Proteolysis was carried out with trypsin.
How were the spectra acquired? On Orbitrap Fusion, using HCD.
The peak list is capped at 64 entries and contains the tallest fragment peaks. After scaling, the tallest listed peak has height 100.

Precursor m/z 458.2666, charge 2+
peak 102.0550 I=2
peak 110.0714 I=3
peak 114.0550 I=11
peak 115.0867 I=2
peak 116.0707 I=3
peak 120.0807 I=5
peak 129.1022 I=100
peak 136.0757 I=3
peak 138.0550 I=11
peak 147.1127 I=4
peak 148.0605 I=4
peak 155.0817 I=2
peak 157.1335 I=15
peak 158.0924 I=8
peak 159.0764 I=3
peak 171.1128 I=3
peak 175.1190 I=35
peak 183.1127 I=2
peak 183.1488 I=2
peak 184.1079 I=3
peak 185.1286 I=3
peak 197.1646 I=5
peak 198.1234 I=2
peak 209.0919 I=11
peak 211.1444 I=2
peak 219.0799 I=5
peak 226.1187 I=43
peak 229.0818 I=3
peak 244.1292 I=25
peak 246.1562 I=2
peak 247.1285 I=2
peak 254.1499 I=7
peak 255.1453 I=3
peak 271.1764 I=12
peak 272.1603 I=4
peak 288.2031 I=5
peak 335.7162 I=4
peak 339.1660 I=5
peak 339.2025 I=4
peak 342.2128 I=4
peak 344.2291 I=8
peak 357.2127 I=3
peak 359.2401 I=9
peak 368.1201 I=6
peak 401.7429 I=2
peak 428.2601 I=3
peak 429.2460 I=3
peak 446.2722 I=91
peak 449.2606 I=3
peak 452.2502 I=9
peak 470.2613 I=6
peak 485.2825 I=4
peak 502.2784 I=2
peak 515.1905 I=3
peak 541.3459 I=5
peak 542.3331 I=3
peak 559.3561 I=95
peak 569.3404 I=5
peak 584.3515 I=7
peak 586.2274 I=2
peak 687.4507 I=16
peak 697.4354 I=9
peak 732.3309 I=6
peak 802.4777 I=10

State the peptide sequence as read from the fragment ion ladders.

Precursor neutral mass is 914.519 Da (m/z 458.2666, charge state 2+).

With water plus a proton (19.018) as the starting point, the y ladder from the C-terminus reads:
y1 175.1190: +156.1012 = R
y2 288.2031: +113.0841 = L/I
y3 359.2401: +71.0370 = A
y4 446.2722: +87.0321 = S
y5 559.3561: +113.0839 = L/I
y6 687.4507: +128.0946 = K
y7 802.4777: +115.0270 = D
End of the y ladder to MH+: 113.05 = A with the terminal +42.01

The b series goes from the N-terminus, and its starting value is a proton (1.007):
b1 114.0550: +113.0477 = A with the terminal +42.01
b2 229.0818: +115.0268 = D
b4 470.2613: +241.1795 = possibly K + L/I (order not shown)

With a calculated mass of 914.519 Da, [+42.0106]-ADKLSALR is the matched peptide. These steps cannot tell L from I.

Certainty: confident
Fragment ions: 175.1190 -> y1, 288.2031 -> y2, 359.2401 -> y3, 446.2722 -> y4, 559.3561 -> y5, 687.4507 -> y6, 344.2291 -> y6++, 802.4777 -> y7, 401.7429 -> y7++, 114.0550 -> b1, 229.0818 -> b2, 470.2613 -> b4, 158.0924 -> y1-NH3, 271.1764 -> y2-NH3, 342.2128 -> y3-NH3, 428.2601 -> y4-H2O, 429.2460 -> y4-NH3, 541.3459 -> y5-H2O, 542.3331 -> y5-NH3, 335.7162 -> y6-NH3++, 339.1660 -> b3-H2O, 452.2502 -> b4-H2O, 449.2606 -> parent-H2O++, 157.1335 -> internal AL-CO, 159.0764 -> internal SA, 185.1286 -> internal AL, 244.1292 -> internal DK, 254.1499 -> internal LSA-H2O, 272.1603 -> internal LSA, 357.2127 -> internal DKL